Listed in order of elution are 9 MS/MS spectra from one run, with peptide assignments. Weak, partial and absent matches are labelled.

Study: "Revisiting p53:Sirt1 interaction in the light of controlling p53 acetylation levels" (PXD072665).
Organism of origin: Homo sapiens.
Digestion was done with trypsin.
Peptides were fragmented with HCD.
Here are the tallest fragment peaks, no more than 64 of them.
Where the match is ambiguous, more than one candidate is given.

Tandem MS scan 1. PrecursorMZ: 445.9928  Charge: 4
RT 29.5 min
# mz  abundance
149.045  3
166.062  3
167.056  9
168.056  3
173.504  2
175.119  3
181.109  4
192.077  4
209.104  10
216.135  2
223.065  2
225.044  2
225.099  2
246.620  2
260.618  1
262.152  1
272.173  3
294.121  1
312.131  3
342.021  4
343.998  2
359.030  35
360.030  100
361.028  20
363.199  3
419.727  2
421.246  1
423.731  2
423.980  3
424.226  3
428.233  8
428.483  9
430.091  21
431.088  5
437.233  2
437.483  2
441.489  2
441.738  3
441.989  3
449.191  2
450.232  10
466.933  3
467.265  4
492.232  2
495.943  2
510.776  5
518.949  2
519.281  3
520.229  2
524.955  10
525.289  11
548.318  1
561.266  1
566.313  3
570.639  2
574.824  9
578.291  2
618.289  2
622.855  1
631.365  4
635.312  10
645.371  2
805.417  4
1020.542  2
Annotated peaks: 175.119 (y_1); 262.152 (y_2); 363.199 (y_3); 450.232 (y_4); 578.291 (y_5); 635.312 (y_6); 805.417 (y_7); 467.265 (y_8^2); 1020.542 (y_9); 510.776 (y_9^2); 574.824 (y_10^2); 631.365 (y_11^2); 421.246 (y_11^3); 466.933 (y_12^3); 495.943 (y_13^3); 524.955 (y_14^3); 570.639 (y_15^3); 428.233 (y_15^4); 209.104 (b_2); 520.229 (b_5); 260.618 (b_5^2); 561.266 (y_5-NH3); 618.289 (y_6-NH3); 566.313 (y_10-NH3^2); 622.855 (y_11-NH3^2); 181.109 (a_2); 492.232 (a_5); 441.489 (parent-H2O^4); 441.738 (parent-NH3^4); 294.121 (internal-HSS-H2O); 312.131 (internal-HSS); 449.191 (internal-HSSH); 428.483 (y_15^4+i); 441.989 (parent-NH3^4+i); 525.289 (y_14^3+i)
Candidate: AHSSHLKSKK(ac)GQSTSR - high, 90% or AHSSHLKSK(ac)KGQSTSR - very low, 5%
Protein: Cellular tumor antigen p53 (TP53, P04637) | Measured neutral mass: 1779.942 Da

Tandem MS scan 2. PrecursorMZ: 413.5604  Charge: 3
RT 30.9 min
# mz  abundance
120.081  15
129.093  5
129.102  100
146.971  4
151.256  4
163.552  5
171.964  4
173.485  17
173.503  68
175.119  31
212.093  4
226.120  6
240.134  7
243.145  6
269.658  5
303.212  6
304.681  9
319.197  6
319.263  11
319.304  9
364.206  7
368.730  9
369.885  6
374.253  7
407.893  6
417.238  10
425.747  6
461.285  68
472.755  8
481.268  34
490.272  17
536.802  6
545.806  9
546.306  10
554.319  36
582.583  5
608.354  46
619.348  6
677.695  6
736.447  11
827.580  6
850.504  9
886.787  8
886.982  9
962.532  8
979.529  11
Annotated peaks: no ion series assigned
Candidate: unassigned
Measured neutral mass: 1237.659 Da

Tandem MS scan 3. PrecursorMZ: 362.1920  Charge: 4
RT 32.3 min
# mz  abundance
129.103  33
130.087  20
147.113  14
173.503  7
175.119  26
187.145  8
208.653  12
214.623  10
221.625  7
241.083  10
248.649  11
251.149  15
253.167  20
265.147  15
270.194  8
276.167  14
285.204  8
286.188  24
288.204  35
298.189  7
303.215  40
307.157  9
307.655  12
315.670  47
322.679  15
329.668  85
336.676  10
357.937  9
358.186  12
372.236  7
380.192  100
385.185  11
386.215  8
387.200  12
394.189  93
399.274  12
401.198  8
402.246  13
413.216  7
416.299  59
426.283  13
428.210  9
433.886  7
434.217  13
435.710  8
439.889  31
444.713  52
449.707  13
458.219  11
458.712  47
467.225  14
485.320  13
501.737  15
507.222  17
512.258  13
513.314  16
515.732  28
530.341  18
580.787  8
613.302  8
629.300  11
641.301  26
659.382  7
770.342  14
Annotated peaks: 147.113 (y_1); 303.215 (y_2); 416.299 (y_3); 208.653 (y_3^2); 530.341 (y_4); 659.382 (y_5); 214.623 (b_3^2); 265.147 (b_4^2); 329.668 (b_5^2); 394.189 (b_6^2); 458.712 (b_7^2); 515.732 (b_8^2); 433.886 (b_10^3); 129.103 (y_1-H2O); 130.087 (y_1-NH3); 285.204 (y_2-H2O); 286.188 (y_2-NH3); 399.274 (y_3-NH3); 513.314 (y_4-NH3); 512.258 (b_4-NH3); 641.301 (b_5-NH3); 770.342 (b_6-NH3); 385.185 (b_6-H2O^2); 449.707 (b_7-H2O^2); 507.222 (b_8-NH3^2); 357.937 (parent-NH3^4); 270.194 (internal-LR); 387.200 (internal-RTE); 358.186 (parent-NH3^4+i)
Candidate: DRRTEEENLRK - very high, 98%
Protein: Cellular tumor antigen p53 (TP53, P04637) | Measured neutral mass: 1444.739 Da

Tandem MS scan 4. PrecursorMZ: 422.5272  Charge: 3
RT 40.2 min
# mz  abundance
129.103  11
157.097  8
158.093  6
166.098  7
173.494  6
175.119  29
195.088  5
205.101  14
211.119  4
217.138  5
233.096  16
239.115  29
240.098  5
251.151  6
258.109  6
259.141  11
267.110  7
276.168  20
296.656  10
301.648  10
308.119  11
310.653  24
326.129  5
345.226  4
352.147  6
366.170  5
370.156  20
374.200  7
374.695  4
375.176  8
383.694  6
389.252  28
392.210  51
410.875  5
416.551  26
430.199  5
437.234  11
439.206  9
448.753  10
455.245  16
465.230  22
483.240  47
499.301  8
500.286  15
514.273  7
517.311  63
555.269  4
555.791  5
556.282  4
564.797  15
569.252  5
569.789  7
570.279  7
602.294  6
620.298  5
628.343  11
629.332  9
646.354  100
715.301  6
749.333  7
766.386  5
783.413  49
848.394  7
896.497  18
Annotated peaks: no ion series assigned
Candidate: unknown
Measured neutral mass: 1264.560 Da

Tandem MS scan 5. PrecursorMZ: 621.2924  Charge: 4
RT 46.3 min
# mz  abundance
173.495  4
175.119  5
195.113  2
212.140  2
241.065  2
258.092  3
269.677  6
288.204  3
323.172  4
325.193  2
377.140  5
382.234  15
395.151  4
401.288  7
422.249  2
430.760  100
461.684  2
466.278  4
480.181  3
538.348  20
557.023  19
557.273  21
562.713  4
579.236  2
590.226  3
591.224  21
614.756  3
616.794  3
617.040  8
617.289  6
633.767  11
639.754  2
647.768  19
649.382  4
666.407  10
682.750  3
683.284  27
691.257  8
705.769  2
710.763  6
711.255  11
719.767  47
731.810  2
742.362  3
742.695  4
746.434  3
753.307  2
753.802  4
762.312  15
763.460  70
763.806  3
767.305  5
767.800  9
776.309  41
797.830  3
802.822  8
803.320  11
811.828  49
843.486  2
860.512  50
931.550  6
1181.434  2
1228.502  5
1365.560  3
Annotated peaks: 175.119 (y_1); 288.204 (y_2); 401.288 (y_3); 538.348 (y_4); 269.677 (y_4^2); 666.407 (y_5); 763.460 (y_6); 382.234 (y_6^2); 860.512 (y_7); 430.760 (y_7^2); 931.550 (y_8); 466.278 (y_8^2); 742.362 (y_19^3); 557.023 (y_19^4); 258.092 (b_2); 395.151 (b_3); 590.226 (b_9^2); 691.257 (b_11^2); 719.767 (b_12^2); 480.181 (b_12^3); 776.309 (b_13^2); 811.828 (b_14^2); 649.382 (y_5-NH3); 325.193 (y_5-NH3^2); 746.434 (y_6-NH3); 843.486 (y_7-NH3); 422.249 (y_7-NH3^2); 377.140 (b_3-H2O); 710.763 (b_12-H2O^2); 711.255 (b_12-NH3^2); 767.305 (b_13-H2O^2); 767.800 (b_13-NH3^2); 802.822 (b_14-H2O^2); 803.320 (b_14-NH3^2); 616.794 (parent-H2O^4); 617.040 (parent-NH3^4); 195.113 (internal-PP); 323.172 (internal-PPQ); 557.273 (y_19^4+i); 617.289 (parent-NH3^4+i); 742.695 (y_19^3+i)
Candidate: C(cam)PHHERC(cam)SDSDGLAPPQHLIR - very high, 99%
Protein: Cellular tumor antigen p53 (TP53, P04637) | Measured neutral mass: 2481.140 Da

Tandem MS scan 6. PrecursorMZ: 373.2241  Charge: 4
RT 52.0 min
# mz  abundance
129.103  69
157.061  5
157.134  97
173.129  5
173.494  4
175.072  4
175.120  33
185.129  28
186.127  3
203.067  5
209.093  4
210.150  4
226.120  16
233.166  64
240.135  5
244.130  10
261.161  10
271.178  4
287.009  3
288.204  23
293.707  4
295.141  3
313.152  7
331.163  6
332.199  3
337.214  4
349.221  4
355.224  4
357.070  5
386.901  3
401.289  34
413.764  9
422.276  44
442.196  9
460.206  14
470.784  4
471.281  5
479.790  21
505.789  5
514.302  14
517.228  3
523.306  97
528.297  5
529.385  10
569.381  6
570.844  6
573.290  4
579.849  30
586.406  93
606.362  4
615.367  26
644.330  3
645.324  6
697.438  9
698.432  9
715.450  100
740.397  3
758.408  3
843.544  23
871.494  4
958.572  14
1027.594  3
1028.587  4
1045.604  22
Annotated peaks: 175.120 (y_1); 288.204 (y_2); 401.289 (y_3); 529.385 (y_4); 586.406 (y_5); 293.707 (y_5^2); 715.450 (y_6); 843.544 (y_7); 422.276 (y_7^2); 958.572 (y_8); 479.790 (y_8^2); 1045.604 (y_9); 523.306 (y_9^2); 579.849 (y_10^2); 386.901 (y_10^3); 615.367 (y_11^2); 261.161 (b_2); 332.199 (b_3); 271.178 (y_2-NH3); 569.381 (y_5-NH3); 697.438 (y_6-H2O); 349.221 (y_6-H2O^2); 413.764 (y_7-NH3^2); 470.784 (y_8-H2O^2); 471.281 (y_8-NH3^2); 1027.594 (y_9-H2O); 1028.587 (y_9-NH3); 570.844 (y_10-H2O^2); 606.362 (y_11-H2O^2); 514.302 (b_5-H2O); 758.408 (b_7-NH3); 233.166 (a_2); 157.134 (internal-IA-CO); 175.072 (internal-SD-CO); 185.129 (internal-IA); 203.067 (internal-SD); 244.130 (internal-DK); 313.152 (internal-SDK-H2O); 331.163 (internal-SDK); 460.206 (internal-SDKE)
Candidate: FIALSDKEGKLLR - very high, 99%
Protein: NAD-dependent protein deacetylase sirtuin-1 (SIRT1, Q96EB6) | Measured neutral mass: 1488.867 Da

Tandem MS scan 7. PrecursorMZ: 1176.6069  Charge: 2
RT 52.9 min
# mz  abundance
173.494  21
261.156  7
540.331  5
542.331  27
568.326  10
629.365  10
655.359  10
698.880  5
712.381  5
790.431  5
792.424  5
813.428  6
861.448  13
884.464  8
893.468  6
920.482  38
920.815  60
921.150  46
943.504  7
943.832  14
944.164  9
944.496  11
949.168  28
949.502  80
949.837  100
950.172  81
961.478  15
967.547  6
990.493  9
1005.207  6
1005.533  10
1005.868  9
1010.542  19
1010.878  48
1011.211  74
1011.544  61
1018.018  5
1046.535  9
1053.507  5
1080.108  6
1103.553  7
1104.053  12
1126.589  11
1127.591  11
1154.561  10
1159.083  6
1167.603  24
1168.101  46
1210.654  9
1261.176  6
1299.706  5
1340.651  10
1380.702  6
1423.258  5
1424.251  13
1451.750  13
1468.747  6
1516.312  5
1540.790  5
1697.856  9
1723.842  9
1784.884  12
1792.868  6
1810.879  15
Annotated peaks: 261.156 (y_2); 542.331 (y_5); 629.365 (y_6); 792.424 (y_7); 893.468 (y_8); 1053.507 (y_9); 1154.561 (y_10); 1340.651 (y_12); 1468.747 (y_13); 1697.856 (y_16); 1784.884 (y_17); 961.478 (y_18^2); 1018.018 (y_19^2); 568.326 (b_5); 655.359 (b_6); 712.381 (b_7); 813.428 (b_8); 884.464 (b_9); 1299.706 (b_13); 1723.842 (b_16); 1810.879 (b_17); 1046.535 (b_20^2); 1103.553 (b_21^2); 1792.868 (b_17-H2O); 540.331 (a_5); 1167.603 (parent-H2O^2); 1168.101 (parent-NH3^2); 1104.053 (b_21^2+i)
Candidate: LGFLHSGTAKSVTC(cam)TYSPALNK - very high, 99%
Protein: Cellular tumor antigen p53 (TP53, P04637) | Measured neutral mass: 2351.199 Da

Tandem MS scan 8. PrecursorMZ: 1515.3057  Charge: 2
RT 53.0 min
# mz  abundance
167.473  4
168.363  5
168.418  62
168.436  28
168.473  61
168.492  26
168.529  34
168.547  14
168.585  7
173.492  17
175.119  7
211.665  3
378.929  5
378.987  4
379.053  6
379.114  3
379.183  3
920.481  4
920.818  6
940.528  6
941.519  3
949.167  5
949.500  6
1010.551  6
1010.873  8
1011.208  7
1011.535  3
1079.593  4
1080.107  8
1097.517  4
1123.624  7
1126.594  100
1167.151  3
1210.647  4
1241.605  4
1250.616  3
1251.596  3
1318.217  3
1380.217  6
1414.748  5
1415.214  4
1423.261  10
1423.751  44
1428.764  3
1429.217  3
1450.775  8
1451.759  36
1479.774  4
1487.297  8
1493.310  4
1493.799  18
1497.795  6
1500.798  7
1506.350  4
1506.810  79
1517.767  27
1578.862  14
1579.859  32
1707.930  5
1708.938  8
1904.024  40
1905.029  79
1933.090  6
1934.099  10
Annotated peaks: 175.119 (y_1); 940.528 (y_7); 1126.594 (y_9); 1241.605 (y_10); 1451.759 (y_12); 1579.859 (y_13); 1707.930 (y_14); 1933.090 (y_16); 1079.593 (y_18^2); 1423.261 (y_25^2); 1479.774 (y_26^2); 1097.517 (b_11); 1450.775 (b_14); 1578.862 (b_15); 1904.024 (b_18); 1414.748 (y_25-NH3^2); 1506.810 (parent-NH3^2); 1708.938 (y_14+i); 1905.029 (b_18+i); 1934.099 (y_16+i)
Candidate: ALPNNTSSSPQPKKKPLDGEYFTLQIR - high, 90%
Protein: Cellular tumor antigen p53 (TP53, P04637) | Measured neutral mass: 3028.597 Da

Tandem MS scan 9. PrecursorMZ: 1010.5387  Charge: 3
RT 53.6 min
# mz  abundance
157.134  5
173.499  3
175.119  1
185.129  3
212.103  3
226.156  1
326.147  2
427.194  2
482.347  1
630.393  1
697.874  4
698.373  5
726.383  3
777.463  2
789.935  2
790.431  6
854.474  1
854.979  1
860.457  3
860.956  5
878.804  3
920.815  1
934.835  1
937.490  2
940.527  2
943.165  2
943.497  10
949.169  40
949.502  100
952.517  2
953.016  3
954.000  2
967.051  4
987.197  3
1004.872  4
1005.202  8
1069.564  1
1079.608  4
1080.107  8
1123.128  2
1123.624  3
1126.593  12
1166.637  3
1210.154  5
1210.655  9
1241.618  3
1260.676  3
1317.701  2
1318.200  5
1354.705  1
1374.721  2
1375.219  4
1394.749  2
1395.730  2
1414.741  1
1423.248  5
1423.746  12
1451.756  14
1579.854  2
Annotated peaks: 175.119 (y_1); 630.393 (y_5); 777.463 (y_6); 940.527 (y_7); 1069.564 (y_8); 1126.593 (y_9); 1241.618 (y_10); 1354.705 (y_11); 1451.756 (y_12); 726.383 (y_12^2); 1579.854 (y_13); 790.431 (y_13^2); 854.474 (y_14^2); 967.051 (y_16^2); 1079.608 (y_18^2); 1123.128 (y_19^2); 1166.637 (y_20^2); 1210.154 (y_21^2); 1260.676 (y_22^2); 1317.701 (y_23^2); 1374.721 (y_24^2); 1423.248 (y_25^2); 949.169 (y_25^3); 185.129 (b_2); 789.935 (b_15^2); 952.517 (b_18^2); 1414.741 (y_25-NH3^2); 157.134 (a_2); 1004.872 (parent-NH3^3); 326.147 (internal-PNN); 427.194 (internal-PNNT); 482.347 (internal-PKKK); 854.979 (y_14^2+i); 949.502 (y_25^3+i); 953.016 (b_18^2+i); 1005.202 (parent-NH3^3+i); 1080.107 (y_18^2+i); 1123.624 (y_19^2+i); 1210.655 (y_21^2+i); 1318.200 (y_23^2+i); 1375.219 (y_24^2+i); 1423.746 (y_25^2+i)
Candidate: ALPNNTSSSPQPKKKPLDGEYFTLQIR - very high, 99%
Protein: Cellular tumor antigen p53 (TP53, P04637) | Measured neutral mass: 3028.594 Da